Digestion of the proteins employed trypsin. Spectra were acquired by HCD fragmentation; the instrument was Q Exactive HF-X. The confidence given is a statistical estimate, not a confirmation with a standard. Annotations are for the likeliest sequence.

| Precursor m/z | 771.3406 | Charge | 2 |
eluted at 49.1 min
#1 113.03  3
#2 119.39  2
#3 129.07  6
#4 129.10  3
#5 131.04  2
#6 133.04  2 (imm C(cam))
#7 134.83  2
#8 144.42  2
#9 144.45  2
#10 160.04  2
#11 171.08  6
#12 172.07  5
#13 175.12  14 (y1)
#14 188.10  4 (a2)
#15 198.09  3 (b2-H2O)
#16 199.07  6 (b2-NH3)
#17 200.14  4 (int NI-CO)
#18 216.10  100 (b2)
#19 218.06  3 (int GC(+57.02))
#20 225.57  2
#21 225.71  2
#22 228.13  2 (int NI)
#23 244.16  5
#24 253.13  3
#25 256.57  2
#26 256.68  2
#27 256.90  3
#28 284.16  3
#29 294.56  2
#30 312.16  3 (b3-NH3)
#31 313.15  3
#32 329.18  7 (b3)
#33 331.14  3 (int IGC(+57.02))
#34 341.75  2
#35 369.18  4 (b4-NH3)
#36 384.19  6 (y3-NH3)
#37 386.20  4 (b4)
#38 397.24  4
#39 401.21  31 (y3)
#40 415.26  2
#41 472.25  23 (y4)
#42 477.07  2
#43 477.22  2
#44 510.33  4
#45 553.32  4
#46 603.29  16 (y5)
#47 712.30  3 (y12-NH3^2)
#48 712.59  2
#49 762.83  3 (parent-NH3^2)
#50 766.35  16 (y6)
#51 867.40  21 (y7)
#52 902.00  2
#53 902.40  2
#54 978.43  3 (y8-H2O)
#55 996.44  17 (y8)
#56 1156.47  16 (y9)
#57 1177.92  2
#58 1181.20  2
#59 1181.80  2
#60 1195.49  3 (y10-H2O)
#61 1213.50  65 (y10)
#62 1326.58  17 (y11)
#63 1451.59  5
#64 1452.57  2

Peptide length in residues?
Number of residues: 13.

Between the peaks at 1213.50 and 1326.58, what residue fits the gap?
They sit 113.08 apart, and that matches leucine or isoleucine (L/I) (residue mass 113.08).

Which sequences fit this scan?
TNIGC(+57.02)ETYMAPER [99%]